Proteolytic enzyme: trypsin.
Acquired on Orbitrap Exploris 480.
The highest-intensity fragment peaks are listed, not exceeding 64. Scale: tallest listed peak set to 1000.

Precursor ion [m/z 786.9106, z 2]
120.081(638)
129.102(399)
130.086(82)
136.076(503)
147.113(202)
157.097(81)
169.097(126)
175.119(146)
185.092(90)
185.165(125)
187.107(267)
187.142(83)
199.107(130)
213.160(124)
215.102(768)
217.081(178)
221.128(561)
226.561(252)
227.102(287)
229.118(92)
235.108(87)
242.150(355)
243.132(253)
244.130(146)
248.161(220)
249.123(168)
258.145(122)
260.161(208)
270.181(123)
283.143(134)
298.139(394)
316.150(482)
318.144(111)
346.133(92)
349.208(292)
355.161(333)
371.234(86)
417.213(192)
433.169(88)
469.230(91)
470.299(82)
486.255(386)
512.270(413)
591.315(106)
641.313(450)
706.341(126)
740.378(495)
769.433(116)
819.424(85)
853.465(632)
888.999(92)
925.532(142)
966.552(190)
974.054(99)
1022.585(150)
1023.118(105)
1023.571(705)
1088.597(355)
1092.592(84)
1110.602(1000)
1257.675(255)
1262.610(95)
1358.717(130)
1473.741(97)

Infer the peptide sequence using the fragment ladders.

Precursor neutral mass is 1571.807 Da (m/z 786.9106, charge state 2+).

y series, read from the C-terminus, starting from water plus a proton (19.018):
y1 147.113: +128.095 = K
y2 248.161: +101.048 = T
y3 349.208: +101.047 = T
y4 512.270: +163.062 = Y
y5 641.313: +129.043 = E
y6 740.378: +99.065 = V
y7 853.465: +113.087 = L/I
y8 966.552: +113.087 = L/I
y9 1023.571: +57.019 = G
y10 1110.602: +87.031 = S
y11 1257.675: +147.073 = F
y12 1358.717: +101.042 = T
y13 1473.741: +115.024 = D
Beyond the last y ion, up to the whole peptide (MH+): 99.07 = V

With a proton (1.007) as the starting point, the b ladder from the N-terminus reads:
b2 215.102: +214.095 = a gap that fits D + V (order open)
b3 316.150: +101.048 = T

The match is VDTFSGLLVEYTTK (calculated mass 1571.808 Da). Note that the steps do not separate L from I.

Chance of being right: 99%
Identified fragments: y1 at 147.113 | y2 at 248.161 | y3 at 349.208 | y4 at 512.270 | y5 at 641.313 | y6 at 740.378 | y7 at 853.465 | y8 at 966.552 | y9 at 1023.571 | y10 at 1110.602 | y11 at 1257.675 | y12 at 1358.717 | y13 at 1473.741 | b2 at 215.102 | b3 at 316.150 | y1-H2O at 129.102 | y1-NH3 at 130.086 | y10-H2O at 1092.592 | b3-H2O at 298.139 | a2 at 187.107 | LV-CO internal at 185.165 | LV internal at 213.160 | DT internal at 217.081 | TF-CO internal at 221.128 | VE internal at 229.118 | FS internal at 235.108 | TF internal at 249.123 | SGL internal at 258.145 | immonium F at 120.081 | immonium Y at 136.076